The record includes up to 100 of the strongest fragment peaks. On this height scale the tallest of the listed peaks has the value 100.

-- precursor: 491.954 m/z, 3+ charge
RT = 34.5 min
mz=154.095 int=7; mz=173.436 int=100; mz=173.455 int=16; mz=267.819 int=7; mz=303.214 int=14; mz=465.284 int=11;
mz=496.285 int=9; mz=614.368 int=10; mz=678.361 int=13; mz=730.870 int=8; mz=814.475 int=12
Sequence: QALGILSILM[Oxidation]DRK
Estimated confidence: highly likely
PTMs: oxidation on M10
Explained intensity: 28%
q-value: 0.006
From protein: Glycine--tRNA ligase beta subunit (glyS, Q182B8)
Order not fixed by the main ion series: Q1-I5, L6-I8, L9-D11, R12-K13
Fragment assignments:
303.214	y2
465.284	b5-H2O
496.285	y8++
678.361	y5
814.475	y7-CH4SO

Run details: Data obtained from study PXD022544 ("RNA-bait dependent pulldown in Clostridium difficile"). The specimen is from Clostridioides difficile 630. Recorded for this sample: strain: 630; material: cell lysate; extract: RNA-bait pull-down eluate (streptavidin beads). Enzymatic digestion was performed using trypsin. Setup: Orbitrap Fusion, HCD.